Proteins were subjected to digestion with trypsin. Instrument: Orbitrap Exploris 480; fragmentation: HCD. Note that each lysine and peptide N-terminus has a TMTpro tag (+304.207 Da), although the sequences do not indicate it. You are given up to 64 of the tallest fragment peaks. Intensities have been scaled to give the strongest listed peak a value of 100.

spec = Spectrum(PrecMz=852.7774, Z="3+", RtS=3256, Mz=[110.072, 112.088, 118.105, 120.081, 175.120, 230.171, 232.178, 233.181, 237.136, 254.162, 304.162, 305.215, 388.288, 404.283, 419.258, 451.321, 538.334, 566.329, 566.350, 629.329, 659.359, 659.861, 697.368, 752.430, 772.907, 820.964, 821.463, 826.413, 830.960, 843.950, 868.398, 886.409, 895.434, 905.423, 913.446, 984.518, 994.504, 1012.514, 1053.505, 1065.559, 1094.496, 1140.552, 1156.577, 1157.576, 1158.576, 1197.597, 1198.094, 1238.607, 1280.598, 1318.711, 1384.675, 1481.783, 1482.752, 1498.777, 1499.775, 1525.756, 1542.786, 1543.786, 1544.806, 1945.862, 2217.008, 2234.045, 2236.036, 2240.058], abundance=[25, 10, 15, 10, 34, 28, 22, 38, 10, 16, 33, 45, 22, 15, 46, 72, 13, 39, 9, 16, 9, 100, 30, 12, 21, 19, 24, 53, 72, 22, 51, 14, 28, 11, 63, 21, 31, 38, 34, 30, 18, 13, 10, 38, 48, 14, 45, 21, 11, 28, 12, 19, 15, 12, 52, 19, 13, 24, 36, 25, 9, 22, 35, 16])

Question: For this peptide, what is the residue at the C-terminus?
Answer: Lysine, K.

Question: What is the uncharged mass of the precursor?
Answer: 2555.310 Da, found by subtracting 1.00728 from the m/z and multiplying the difference by 3.

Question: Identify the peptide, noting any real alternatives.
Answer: NFMESVPEPRPSEWDK 99%

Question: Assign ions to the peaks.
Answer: imm. R-NH3 = 112.088, imm. F = 120.081, internal PR = 254.162, intact tag = 305.215, b1 = 419.258, y1 = 451.321, a2 = 538.334, b2 = 566.329, y2 = 566.350, y8^2 = 659.861, b3 = 697.368, y3 = 752.430, y10^2 = 772.907, b4 = 826.413, b5-H2O = 895.434, b5 = 913.446, a6 = 984.518, b6-H2O = 994.504, b6 = 1012.514, b15^2 = 1053.505, y6 = 1065.559, b8 = 1238.607, y8 = 1318.711, y10 = 1544.806

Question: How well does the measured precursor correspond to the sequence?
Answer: m/z (calc) = 852.7731; error = +5.0 ppm.

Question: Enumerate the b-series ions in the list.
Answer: b1, b2, b3, b4, b5, b6, b8 and b15.

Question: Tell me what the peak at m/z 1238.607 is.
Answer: The peak at m/z 1238.607 is assigned to b8, which represents the first 8 residues (NFMESVPE), charge 1+.

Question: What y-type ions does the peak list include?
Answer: y1, y2, y3, y6, y8 and y10.